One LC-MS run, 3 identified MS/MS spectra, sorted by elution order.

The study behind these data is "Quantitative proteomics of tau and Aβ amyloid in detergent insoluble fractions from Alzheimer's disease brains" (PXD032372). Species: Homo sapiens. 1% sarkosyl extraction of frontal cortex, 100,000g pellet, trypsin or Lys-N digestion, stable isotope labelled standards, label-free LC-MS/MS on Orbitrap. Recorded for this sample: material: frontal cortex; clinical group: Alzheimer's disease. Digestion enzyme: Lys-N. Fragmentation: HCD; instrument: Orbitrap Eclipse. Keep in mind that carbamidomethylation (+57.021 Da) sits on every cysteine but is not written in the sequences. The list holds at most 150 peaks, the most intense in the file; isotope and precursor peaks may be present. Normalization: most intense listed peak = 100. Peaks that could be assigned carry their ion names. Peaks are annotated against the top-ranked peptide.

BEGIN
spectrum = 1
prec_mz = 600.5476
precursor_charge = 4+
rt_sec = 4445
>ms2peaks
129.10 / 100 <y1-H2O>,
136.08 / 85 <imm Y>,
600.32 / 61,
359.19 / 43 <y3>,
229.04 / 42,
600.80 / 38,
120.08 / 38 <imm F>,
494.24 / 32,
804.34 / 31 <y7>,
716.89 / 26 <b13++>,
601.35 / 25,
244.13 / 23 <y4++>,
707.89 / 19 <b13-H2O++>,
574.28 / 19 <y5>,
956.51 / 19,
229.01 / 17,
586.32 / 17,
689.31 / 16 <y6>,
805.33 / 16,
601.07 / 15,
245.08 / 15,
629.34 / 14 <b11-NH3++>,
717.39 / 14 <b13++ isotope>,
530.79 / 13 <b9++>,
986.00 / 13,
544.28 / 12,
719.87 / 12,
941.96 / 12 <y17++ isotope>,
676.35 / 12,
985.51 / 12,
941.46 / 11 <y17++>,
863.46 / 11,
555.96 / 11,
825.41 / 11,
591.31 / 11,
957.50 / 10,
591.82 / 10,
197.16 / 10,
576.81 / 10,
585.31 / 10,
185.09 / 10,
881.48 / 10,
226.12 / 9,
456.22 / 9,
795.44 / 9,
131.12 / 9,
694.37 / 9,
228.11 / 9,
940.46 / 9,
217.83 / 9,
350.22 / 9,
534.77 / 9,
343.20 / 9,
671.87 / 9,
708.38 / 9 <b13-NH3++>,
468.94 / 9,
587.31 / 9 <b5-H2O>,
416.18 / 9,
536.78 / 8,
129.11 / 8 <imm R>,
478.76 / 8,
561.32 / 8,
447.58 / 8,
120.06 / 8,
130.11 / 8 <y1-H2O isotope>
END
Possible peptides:
1) KFEISAIRDLTTGYDDSQPDK, probability 0.90
PTMs: none; Error: -1.6 ppm; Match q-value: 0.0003; Observed mass: 2398.161 Da; Order not fixed by the main ion series: K1-I4, S5-D9, L10-G13, P19-K21

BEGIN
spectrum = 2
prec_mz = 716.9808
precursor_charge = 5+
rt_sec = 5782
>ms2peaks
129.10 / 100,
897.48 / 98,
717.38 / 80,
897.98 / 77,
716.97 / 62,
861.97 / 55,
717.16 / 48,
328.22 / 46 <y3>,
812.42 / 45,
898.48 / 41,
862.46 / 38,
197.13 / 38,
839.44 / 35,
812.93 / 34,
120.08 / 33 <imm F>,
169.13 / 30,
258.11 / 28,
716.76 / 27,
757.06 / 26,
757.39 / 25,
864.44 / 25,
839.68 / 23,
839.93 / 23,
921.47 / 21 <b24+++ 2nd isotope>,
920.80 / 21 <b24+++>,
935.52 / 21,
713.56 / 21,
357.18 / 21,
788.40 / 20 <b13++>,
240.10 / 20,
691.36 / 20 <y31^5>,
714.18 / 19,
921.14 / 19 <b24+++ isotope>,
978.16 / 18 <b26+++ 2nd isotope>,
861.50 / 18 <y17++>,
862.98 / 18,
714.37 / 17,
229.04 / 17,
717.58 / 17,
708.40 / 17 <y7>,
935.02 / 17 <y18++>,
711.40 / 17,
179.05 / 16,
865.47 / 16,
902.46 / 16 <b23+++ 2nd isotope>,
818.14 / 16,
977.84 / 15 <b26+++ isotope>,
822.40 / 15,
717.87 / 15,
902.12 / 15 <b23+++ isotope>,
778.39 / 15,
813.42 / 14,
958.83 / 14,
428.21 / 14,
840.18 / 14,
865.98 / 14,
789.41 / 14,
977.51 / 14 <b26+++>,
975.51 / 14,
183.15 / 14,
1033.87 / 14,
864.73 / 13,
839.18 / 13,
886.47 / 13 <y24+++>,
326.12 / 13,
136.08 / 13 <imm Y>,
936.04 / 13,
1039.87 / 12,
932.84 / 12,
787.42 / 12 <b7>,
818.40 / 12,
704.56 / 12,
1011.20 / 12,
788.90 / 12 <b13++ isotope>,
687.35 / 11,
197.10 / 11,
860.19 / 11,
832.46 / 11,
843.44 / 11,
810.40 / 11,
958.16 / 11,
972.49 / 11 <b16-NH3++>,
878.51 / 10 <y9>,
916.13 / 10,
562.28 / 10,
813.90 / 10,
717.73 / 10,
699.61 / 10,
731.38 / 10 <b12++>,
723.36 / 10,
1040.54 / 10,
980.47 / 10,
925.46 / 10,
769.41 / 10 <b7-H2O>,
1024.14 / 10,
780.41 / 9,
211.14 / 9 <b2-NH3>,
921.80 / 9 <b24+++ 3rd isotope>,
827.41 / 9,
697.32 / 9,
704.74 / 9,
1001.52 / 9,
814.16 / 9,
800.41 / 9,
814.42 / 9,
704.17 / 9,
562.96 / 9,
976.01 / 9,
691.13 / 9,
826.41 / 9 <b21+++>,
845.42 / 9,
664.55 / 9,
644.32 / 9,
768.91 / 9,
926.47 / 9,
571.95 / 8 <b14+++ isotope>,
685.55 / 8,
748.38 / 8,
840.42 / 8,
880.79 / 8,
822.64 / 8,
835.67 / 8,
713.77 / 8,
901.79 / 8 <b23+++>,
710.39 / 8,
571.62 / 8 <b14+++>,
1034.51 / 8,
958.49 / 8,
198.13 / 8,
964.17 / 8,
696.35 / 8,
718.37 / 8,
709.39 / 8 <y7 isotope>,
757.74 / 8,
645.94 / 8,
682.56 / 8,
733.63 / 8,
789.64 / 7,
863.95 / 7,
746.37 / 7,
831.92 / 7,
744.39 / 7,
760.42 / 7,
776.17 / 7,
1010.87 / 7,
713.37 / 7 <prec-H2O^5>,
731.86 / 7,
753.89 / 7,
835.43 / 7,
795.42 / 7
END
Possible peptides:
1) KVTSEELHYFVQNHFTSARMALIGLGVSHPVL, probability 0.90
PTMs: none; Error: +0.4 ppm; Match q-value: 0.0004; Observed mass: 3579.868 Da; Order not fixed by the main ion series: V2-L7, Y9-Q12, T16-A21, V27-H29, P30-L32

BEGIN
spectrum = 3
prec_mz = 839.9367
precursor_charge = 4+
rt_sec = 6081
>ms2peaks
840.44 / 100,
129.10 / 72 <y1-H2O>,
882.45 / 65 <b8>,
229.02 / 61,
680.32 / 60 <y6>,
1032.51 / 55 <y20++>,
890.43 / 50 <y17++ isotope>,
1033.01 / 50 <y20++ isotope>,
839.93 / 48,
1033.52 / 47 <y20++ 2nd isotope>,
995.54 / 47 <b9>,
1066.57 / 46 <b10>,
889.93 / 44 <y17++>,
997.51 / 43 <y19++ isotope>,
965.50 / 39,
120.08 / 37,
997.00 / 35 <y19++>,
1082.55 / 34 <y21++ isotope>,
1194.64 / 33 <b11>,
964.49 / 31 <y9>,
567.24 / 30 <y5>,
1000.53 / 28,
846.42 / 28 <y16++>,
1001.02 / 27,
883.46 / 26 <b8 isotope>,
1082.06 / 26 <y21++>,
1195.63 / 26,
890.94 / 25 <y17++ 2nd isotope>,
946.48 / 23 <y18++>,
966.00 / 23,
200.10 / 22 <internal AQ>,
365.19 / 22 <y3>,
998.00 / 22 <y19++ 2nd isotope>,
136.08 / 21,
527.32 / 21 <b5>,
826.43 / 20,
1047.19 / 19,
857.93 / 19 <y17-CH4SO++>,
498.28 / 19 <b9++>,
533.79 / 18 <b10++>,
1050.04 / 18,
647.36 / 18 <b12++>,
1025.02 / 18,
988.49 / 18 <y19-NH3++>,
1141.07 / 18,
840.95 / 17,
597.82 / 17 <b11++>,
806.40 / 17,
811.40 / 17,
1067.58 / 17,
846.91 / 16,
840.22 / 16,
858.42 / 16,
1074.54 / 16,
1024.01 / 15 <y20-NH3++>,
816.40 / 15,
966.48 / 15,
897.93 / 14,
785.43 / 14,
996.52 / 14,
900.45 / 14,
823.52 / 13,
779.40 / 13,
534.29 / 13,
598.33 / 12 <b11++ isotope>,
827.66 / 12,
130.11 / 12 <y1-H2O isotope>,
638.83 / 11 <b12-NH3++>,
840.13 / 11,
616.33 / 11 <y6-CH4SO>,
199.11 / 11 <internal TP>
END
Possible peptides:
1) KPVTTPEEIAQVATISANGDKEIGNIISDAM(+15.99)K, probability 0.90
PTMs: oxidation on M31; Error: -0.1 ppm; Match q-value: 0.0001; Observed mass: 3355.718 Da; Order not fixed by the main ion series: K1-T5, P6-E8, A17-I23, G24-I26, S28-D29, A30-K32